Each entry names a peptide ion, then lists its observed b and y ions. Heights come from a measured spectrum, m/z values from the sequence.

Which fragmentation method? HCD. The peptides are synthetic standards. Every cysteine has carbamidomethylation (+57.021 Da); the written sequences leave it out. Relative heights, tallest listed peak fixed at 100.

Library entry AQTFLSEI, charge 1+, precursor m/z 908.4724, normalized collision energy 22
200.103, 8 b2
301.151, 15 b3
348.177, 9 y3
448.219, 44 b4
461.261, 15 y4
561.303, 100 b5
608.329, 29 y5
648.335, 53 b6
709.377, 31 y6
777.378, 77 b7

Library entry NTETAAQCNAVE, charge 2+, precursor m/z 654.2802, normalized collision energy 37
148.060, 100 y1
216.098, 62 b2
247.129, 43 y2
345.140, 12 b3
446.188, 15 b4
517.225, 13 b5
588.262, 23 b6
1061.432, 18 b10

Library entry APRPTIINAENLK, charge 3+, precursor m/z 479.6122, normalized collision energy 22
147.113, 1 y1
260.197, 1 y2
262.153, 2 b5^2
287.663, 2 y5^2
318.695, 5 b6^2
325.198, 1 b3
344.685, 8 y6^2
374.240, 3 y3
375.237, 10 b7^2
401.227, 14 y7^2
432.259, 9 b8^2
457.769, 1 y8^2
467.777, 3 b9^2
503.282, 11 y4
523.299, 18 b5
532.298, 1 b10^2
574.320, 23 y5
634.870, 2 y11^2
636.383, 100 b6
645.862, 1 b12^2
683.396, 3 y12^2
688.362, 81 y6
749.467, 13 b7
801.446, 13 y7
863.510, 2 b8

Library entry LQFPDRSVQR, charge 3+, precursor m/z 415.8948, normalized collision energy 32
175.119, 13 y1
242.150, 11 b2
303.178, 1 y2
323.193, 19 y5^2
380.707, 3 y6^2
389.218, 1 b3
402.246, 1 y3
429.233, 36 y7^2
472.253, 1 b8^2
489.278, 5 y4
502.767, 100 y8^2
566.797, 37 y9^2
645.379, 1 y5
760.406, 1 y6
857.459, 1 y7

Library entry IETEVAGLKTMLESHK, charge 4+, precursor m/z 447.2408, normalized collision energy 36
147.113, 100 y1
243.134, 87 b2
284.172, 48 y2
344.182, 16 b3
371.204, 51 y3
473.224, 26 b4
487.260, 23 y8^2
500.246, 36 y4
572.313, 25 y10^2
607.832, 36 y11^2
613.330, 51 y5
657.366, 10 y12^2
744.371, 31 y6
845.419, 95 y7
973.514, 34 y8

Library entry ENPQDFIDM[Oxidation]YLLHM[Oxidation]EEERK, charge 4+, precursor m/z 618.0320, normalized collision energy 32
147.113, 22 y1
244.093, 33 b2
303.214, 5 y2
341.146, 70 b3
419.192, 5 y6^2
432.257, 8 y3
487.722, 30 y7^2
504.239, 17 y11^3
542.581, 6 y12^3
544.264, 45 y8^2
561.299, 5 y4
584.231, 21 b5
600.806, 51 y9^2
682.337, 74 y10^2
690.342, 7 y5
731.299, 48 b6
742.678, 84 y17^3
755.855, 36 y11^2
813.369, 100 y12^2
837.377, 17 y6
869.911, 26 y13^2
943.445, 8 y14^2
974.436, 20 y7
1000.958, 22 y15^2
1064.988, 6 y16^2
1087.520, 14 y8

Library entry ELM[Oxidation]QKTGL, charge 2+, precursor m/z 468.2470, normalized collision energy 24
132.102, 28 y1
189.123, 47 y2
243.134, 18 b2
290.171, 21 y3
347.184, 100 y6^2
390.169, 9 b3
402.700, 2 b7^2
403.726, 20 y7^2
418.266, 60 y4
518.228, 1 b4
546.325, 98 y5
646.323, 2 b5
693.360, 73 y6
747.371, 7 b6
804.392, 9 b7

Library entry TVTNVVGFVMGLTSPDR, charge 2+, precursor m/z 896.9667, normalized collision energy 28
175.119, 7 y1
201.123, 12 b2
302.171, 5 b3
387.199, 13 y3
416.214, 16 b4
474.231, 18 y4
515.282, 37 b5
575.278, 16 y5
614.351, 9 b6
671.372, 3 b7
688.362, 7 y6
745.384, 30 y7
746.385, 7 y14^2
796.909, 2 y15^2
818.441, 5 b8
876.424, 34 y8
917.509, 4 b9
975.493, 29 y9
1048.550, 1 b10
1122.561, 22 y10
1179.583, 100 y11
1278.651, 88 y12
1377.719, 9 y13
1491.762, 3 y14
1592.810, 4 y15

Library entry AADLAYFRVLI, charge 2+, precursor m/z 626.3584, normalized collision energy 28
132.102, 8 y1
143.081, 21 b2
245.186, 13 y2
258.108, 85 b3
344.254, 1 y3
371.193, 35 b4
405.747, 1 y6^2
442.230, 28 b5
454.735, 21 b8^2
497.808, 1 y8^2
500.355, 13 y4
504.269, 7 b9^2
555.321, 1 y9^2
560.811, 1 b10^2
605.293, 6 b6
647.424, 43 y5
752.361, 1 b7
810.487, 100 y6
881.524, 93 y7
908.462, 9 b8
994.608, 15 y8
1007.531, 29 b9
1109.635, 17 y9
1120.615, 9 b10
1180.672, 1 y10

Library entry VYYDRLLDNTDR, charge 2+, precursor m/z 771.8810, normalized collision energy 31
175.119, 75 y1
263.139, 12 b2
501.770, 81 y8^2
505.237, 100 y4
620.263, 14 y5
697.330, 10 b5
722.347, 4 y11^2
733.348, 16 y6
846.432, 15 y7
923.499, 3 b7
1038.526, 99 b8
1152.568, 3 b9
1368.643, 40 b11

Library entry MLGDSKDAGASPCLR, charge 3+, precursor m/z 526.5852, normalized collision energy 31
175.119, 19 y1
245.132, 24 b2
273.147, 20 y4^2
288.203, 4 y2
302.153, 3 b3
316.657, 6 b6^2
316.663, 6 y5^2
374.171, 2 b7^2
448.234, 6 y3
537.772, 12 y10^2
545.286, 50 y4
581.288, 39 y11^2
632.307, 33 b6
632.318, 33 y5
638.801, 4 y12^2
667.312, 100 y13^2
702.318, 7 b14^2
703.356, 11 y6
723.854, 58 y14^2
760.377, 33 y7
831.414, 24 y8
875.393, 3 b9
946.430, 36 b10
946.441, 36 y9
1074.536, 2 y10

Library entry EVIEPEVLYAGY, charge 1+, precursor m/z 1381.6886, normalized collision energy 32
182.081, 6 y1
229.118, 71 b2
239.103, 9 y2
310.140, 17 y3
342.202, 65 b3
471.245, 59 b4
473.203, 8 y4
568.298, 100 b5
586.287, 6 y5
685.356, 7 y6
697.340, 44 b6
796.409, 47 b7
909.493, 19 b8
911.451, 13 y8
1072.556, 5 b9
1143.593, 2 b10

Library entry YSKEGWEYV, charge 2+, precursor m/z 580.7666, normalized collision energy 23
118.086, 25 y1
251.103, 7 b2
281.150, 82 y2
440.695, 19 b7^2
522.227, 28 b8^2
751.341, 14 b6
880.384, 100 b7
910.430, 26 y7
997.463, 29 y8
1043.447, 38 b8